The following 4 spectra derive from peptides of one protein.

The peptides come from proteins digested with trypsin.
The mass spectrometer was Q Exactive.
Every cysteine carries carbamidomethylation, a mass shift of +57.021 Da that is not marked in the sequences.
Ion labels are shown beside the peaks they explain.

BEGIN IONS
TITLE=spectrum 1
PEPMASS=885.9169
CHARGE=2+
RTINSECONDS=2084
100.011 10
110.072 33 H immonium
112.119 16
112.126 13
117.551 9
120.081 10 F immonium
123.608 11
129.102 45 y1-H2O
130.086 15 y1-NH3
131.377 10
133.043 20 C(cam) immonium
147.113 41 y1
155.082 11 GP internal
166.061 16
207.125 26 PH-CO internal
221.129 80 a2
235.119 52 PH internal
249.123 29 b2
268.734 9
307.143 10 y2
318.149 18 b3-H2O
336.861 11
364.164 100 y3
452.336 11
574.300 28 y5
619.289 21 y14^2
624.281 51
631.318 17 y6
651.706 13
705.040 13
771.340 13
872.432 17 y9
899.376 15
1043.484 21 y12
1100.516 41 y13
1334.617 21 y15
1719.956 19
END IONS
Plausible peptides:
#1 TFSTPHGGGGPGSGPIGCK (confidence 99%)

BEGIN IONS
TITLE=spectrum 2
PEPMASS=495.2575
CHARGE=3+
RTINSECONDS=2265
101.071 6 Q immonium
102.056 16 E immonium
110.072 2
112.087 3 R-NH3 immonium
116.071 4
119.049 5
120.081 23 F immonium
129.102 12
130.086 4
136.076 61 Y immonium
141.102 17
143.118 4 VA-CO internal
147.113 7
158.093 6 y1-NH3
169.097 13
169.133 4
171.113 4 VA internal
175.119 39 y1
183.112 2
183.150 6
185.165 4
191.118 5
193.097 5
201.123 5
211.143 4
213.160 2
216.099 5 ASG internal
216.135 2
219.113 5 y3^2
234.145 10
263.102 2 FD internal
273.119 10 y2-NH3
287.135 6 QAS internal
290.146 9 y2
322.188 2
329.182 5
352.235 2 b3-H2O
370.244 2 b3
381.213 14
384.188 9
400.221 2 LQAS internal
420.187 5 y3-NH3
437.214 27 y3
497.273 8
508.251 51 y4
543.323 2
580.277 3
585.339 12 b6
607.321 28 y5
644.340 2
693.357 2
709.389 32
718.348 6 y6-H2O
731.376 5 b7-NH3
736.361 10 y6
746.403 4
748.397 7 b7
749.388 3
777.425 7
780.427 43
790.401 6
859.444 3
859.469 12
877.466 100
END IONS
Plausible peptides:
#1 KLQASGYEVAFDR (confidence 99%)

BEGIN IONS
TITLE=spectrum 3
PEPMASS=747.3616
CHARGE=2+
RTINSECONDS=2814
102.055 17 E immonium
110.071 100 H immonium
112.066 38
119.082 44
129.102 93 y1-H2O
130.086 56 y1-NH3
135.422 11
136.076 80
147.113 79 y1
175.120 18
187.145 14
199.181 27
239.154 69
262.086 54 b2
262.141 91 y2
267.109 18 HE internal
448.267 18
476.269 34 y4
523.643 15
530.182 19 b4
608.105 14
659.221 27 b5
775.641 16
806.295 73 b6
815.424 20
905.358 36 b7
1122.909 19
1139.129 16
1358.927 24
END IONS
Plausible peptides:
#1 TCMHEFVLTLDK (confidence 99%)

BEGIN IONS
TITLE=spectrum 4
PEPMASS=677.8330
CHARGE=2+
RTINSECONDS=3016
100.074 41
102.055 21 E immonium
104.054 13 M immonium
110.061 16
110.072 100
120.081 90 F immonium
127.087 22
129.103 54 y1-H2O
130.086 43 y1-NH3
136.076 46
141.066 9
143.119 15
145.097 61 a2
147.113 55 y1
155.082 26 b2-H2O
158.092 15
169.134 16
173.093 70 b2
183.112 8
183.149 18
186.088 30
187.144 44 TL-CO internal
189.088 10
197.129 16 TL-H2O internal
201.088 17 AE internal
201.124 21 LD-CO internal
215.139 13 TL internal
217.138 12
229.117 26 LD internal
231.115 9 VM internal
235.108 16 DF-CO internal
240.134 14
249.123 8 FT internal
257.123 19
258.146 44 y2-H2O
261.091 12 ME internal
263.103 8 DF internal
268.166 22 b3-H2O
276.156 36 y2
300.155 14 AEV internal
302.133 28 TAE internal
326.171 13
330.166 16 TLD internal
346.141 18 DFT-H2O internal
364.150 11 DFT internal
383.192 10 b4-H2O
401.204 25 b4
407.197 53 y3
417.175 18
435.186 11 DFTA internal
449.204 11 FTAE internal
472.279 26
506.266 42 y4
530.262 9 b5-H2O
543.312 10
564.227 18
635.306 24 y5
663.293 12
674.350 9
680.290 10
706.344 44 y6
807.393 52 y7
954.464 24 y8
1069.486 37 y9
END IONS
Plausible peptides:
#1 ATLDFTAEVMEK (confidence 99%)

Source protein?
Probable glycine dehydrogenase (decarboxylating) subunit 2 (gcvP2, S6A4C1, Treponema pedis).

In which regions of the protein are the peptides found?
TFSTPHGGGGPGSGPIGCK (265-283), KLQASGYEVAFDR (357-369), TCMHEFVLTLDK (370-381), ATLDFTAEVMEK (428-439).

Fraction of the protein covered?
Coverage: 56 of 483 residues, 12%.